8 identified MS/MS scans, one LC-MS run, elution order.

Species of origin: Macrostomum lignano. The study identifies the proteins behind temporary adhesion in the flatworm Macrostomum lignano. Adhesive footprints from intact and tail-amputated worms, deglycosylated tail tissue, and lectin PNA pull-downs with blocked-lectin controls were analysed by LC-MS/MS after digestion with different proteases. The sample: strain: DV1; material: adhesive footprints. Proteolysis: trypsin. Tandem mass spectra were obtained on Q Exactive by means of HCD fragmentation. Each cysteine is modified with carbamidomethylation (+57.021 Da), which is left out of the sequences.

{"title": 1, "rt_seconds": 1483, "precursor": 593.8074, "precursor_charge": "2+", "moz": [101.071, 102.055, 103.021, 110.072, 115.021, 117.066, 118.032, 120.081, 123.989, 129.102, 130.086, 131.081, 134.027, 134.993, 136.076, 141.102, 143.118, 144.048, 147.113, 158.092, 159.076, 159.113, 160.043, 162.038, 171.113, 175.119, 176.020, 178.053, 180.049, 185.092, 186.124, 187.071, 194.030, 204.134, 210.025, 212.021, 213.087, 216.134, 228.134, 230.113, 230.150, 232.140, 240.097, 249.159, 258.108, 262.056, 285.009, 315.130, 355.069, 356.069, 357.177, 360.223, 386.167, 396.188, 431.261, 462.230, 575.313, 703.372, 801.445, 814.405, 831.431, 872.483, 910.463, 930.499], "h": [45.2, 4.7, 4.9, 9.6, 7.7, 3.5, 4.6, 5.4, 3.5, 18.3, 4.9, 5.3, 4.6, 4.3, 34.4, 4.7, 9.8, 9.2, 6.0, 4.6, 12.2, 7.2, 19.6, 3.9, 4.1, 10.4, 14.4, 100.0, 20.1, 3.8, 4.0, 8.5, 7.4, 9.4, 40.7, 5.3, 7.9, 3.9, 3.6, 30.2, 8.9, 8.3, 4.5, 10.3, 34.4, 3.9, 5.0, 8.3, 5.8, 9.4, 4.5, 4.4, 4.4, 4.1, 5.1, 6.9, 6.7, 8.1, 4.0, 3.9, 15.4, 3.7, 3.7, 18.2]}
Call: DAQALQEAGVGK
Confidence in the match: high
Fragment assignments: 101.071 Imm-Q, 129.102 y1-H2O+, 159.076 a2+, 204.134 y2+, 187.071 b2+, 315.130 b3+, 147.113 y1+, 431.261 y5+, 130.086 y1-NH3+, 102.055 Imm-E, 360.223 y4+, 386.167 b4+, 801.445 y8+, 186.124 y2-H2O+, 872.483 y9+

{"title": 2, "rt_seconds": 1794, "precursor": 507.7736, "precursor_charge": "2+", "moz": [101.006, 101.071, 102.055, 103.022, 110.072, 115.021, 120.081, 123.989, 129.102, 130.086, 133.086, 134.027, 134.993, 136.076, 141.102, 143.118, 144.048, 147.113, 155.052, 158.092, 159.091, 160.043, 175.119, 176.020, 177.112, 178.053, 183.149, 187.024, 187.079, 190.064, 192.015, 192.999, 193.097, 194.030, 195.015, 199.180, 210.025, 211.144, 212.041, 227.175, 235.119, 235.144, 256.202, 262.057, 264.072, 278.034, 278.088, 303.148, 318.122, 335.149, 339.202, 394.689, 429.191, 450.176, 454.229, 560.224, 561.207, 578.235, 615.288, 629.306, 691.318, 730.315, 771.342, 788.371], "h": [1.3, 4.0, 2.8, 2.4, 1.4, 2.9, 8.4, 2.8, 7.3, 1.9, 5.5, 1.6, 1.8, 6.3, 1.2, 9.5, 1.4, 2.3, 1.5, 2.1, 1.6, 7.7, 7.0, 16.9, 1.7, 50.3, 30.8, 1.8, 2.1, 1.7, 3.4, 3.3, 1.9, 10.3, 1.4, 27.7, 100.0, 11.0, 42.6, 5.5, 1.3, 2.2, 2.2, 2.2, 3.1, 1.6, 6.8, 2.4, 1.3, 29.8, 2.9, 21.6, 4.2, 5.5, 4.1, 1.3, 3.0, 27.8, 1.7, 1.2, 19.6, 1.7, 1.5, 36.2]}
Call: LLPLQDCR
Confidence in the match: very high
Fragment assignments: 788.371 y6+, 335.149 y2+, 578.235 y4+, 199.180 a2+, 394.689 y6++, 691.318 y5+, 175.119 y1+, 227.175 b2+, 450.176 y3+, 454.229 int. PLQD, 101.071 Imm-Q, 561.207 y4-NH3+, 339.202 int. PLQ, 158.092 y1-NH3+, 771.342 y6-NH3+, 318.122 y2-NH3+, 560.224 y4-H2O+

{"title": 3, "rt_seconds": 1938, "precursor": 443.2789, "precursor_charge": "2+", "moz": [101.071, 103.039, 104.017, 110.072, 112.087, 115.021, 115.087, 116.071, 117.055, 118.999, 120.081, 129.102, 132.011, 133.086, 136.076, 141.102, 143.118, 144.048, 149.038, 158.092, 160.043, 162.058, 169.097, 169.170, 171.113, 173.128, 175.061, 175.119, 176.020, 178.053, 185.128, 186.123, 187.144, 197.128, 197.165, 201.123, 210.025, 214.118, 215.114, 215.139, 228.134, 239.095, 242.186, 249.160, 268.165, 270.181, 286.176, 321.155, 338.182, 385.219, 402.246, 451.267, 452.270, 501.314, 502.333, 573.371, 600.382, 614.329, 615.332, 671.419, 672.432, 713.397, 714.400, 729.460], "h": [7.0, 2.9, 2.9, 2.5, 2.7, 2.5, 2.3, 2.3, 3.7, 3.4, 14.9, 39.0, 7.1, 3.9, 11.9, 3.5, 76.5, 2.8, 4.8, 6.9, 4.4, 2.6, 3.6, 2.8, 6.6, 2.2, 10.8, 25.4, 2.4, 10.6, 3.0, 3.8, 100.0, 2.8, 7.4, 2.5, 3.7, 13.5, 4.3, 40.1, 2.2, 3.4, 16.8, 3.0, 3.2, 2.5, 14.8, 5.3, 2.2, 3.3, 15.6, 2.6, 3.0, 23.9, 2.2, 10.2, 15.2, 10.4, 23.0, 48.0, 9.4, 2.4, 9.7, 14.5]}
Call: TLAVVGLGR
Confidence in the match: very high
Fragment assignments: 187.144 a2+, 143.118 int. AV-CO, 671.419 y7+, 215.139 b2+, 175.119 y1+, 501.314 y5+, 402.246 y4+, 600.382 y6+, 286.176 b3+, 158.092 y1-NH3+, 171.113 int. AV, 215.114 y2-NH3+, 385.219 y4-NH3+, 268.165 b3-H2O+, 185.128 int. LA, 197.128 b2-H2O+, 112.087 Imm-R-NH3, 270.181 int. AVV, 228.134 int. GLG

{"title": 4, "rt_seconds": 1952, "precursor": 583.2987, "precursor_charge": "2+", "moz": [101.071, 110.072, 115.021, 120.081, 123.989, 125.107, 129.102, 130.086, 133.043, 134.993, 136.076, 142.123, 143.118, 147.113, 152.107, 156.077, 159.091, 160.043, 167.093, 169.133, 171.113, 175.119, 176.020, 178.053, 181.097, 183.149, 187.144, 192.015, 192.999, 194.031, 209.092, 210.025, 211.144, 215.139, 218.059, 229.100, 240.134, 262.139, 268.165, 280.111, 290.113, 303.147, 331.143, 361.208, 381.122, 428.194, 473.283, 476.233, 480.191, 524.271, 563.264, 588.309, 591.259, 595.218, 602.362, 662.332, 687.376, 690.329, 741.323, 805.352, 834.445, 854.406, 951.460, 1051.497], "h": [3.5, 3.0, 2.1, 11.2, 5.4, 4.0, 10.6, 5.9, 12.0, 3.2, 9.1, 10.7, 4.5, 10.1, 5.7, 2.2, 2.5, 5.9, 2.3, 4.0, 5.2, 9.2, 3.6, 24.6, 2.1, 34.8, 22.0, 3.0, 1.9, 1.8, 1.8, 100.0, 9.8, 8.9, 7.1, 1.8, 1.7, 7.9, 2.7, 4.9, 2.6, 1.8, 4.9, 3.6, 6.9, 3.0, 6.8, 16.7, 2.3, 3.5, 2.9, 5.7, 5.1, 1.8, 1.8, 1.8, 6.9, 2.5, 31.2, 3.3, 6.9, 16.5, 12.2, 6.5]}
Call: LTPLGCYVDK
Confidence in the match: very high
Fragment assignments: 741.323 y6+, 187.144 a2+, 476.233 y8++, 854.406 y7+, 951.460 y8+, 133.043 Imm-C(cam), 129.102 y1-H2O+, 147.113 y1+, 136.076 Imm-Y, 215.139 b2+, 262.139 y2+, 381.122 int. GCY, 130.086 y1-NH3+, 591.259 int. PLGCY, 331.143 int. LGC, 361.208 y3+, 524.271 y4+, 428.194 int. PLGC, 268.165 int. PLG, 690.329 int. PLGCYV, 480.191 int. GCYV

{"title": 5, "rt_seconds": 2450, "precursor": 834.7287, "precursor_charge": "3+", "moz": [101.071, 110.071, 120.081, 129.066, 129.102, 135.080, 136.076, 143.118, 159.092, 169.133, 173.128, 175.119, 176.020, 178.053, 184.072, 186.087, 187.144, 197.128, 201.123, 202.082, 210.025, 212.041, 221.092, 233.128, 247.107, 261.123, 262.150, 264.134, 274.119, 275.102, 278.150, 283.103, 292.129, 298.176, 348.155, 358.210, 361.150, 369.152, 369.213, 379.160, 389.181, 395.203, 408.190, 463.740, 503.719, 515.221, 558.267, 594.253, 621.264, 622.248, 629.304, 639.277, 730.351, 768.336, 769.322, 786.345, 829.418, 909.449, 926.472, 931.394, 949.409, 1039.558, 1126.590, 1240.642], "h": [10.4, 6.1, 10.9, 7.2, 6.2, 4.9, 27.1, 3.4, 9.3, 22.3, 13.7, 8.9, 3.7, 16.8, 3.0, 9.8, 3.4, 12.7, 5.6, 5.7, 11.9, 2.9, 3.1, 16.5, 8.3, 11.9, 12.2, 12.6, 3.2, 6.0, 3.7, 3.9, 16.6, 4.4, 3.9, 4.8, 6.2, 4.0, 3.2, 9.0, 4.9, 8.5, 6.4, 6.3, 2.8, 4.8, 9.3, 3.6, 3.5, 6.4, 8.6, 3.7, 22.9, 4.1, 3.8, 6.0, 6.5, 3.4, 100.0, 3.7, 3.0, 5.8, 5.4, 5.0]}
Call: QYSPYFYGAGQNSLPVTAYGYR
Confidence in the match: very high
Fragment assignments: 926.472 y8+, 136.076 Imm-Y, 730.351 y6+, 169.133 int. PV-CO, 292.129 b2+, 233.128 int. PY-CO, 173.128 int. SL-CO, 197.128 int. PV, 264.134 a2+, 261.123 int. PY, 120.081 Imm-F, 101.071 a1+, 186.087 int. GQ, 558.267 y4+, 379.160 b3+, 175.119 y1+, 629.304 y5+, 395.203 y3+, 129.066 int. GA, 829.418 y7+, 408.190 int. PYF, 622.248 b5-NH3+, 463.740 y8++, 361.150 b3-H2O+, 786.345 b6+, 275.102 b2-NH3+, 1039.558 y9+, 202.082 int. NS, 201.123 int. SL, 1126.590 y10+, 1240.642 y11+, 298.176 int. SLP, 768.336 b6-H2O+, 348.155 int. YSP, 769.322 b6-NH3+, 931.394 b7-H2O+, 639.277 b5+, 621.264 b5-H2O+, 909.449 y8-NH3+, 274.119 b2-H2O+, 369.213 int. PVTA, 221.092 int. YG, 949.409 b7+, 184.072 int. NS-H2O

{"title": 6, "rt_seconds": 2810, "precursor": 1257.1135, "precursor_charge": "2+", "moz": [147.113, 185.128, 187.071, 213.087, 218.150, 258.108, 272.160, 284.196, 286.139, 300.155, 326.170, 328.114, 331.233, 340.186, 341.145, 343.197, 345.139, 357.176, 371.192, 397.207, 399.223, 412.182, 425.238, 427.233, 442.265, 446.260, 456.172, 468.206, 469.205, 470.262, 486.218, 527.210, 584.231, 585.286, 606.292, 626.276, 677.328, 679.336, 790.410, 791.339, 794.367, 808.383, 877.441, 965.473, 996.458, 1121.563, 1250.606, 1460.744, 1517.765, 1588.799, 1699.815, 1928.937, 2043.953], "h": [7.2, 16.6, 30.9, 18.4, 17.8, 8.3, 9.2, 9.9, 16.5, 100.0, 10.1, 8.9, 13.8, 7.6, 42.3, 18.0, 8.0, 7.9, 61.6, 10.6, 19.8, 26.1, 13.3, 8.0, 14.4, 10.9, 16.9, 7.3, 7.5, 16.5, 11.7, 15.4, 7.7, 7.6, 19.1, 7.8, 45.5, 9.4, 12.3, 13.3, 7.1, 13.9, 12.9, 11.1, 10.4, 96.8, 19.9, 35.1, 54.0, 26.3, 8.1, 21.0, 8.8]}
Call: GELAVDPDQAGPLEPFSIACDIAK
Confidence in the match: very high
Fragment assignments: 300.155 b3+, 1121.563 y10+, 371.192 b4+, 1517.765 y14+, 677.328 y6+, 341.145 int. PDQ, 1460.744 y13+, 187.071 b2+, 1588.799 y15+, 412.182 int. PDQA, 1928.937 y18+, 1250.606 y11+, 399.223 int. LAVD, 606.292 y5+, 213.087 int. DP, 343.197 a4+, 218.150 y2+, 456.172 int. DPDQ, 185.128 int. LA, 286.139 int. AVD, 470.262 b5+, 442.265 a5+, 331.233 y3+, 877.441 y8+, 790.410 y7+, 446.260 y4+, 397.207 int. GPLE, 996.458 b10+, 284.196 int. LAV, 272.160 a3+, 328.114 int. DPD, 2043.953 y19+, 585.286 b6+, 340.186 int. PLE, 469.205 int. PDQAG, 147.113 y1+

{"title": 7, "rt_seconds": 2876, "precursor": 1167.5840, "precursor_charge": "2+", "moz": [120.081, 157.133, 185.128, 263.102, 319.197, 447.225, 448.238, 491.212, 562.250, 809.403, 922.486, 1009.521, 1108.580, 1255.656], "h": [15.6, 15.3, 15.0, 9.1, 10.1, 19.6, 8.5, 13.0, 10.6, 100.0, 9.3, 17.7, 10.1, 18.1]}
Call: ALFDLQNNYFVSIPTYEATK
Confidence in the match: high
Fragment assignments: 809.403 y7+, 447.225 b4+, 1255.656 y11+, 1009.521 y9+, 120.081 Imm-F, 157.133 a2+, 185.128 b2+, 491.212 int. PTYE, 562.250 int. PTYEA, 1108.580 y10+, 319.197 y3+, 922.486 y8+, 263.102 int. FD, 448.238 y4+

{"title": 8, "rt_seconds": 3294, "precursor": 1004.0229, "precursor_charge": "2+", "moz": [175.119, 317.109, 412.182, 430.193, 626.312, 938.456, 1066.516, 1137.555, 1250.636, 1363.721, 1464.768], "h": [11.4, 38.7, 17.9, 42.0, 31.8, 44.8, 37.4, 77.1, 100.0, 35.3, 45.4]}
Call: LSNDLTILAQSFAEELSR
Confidence in the match: high
Fragment assignments: 1250.636 y11+, 1137.555 y10+, 1464.768 y13+, 938.456 y8+, 430.193 b4+, 317.109 int. SND, 1066.516 y9+, 1363.721 y12+, 626.312 b6-H2O+, 412.182 b4-H2O+, 175.119 y1+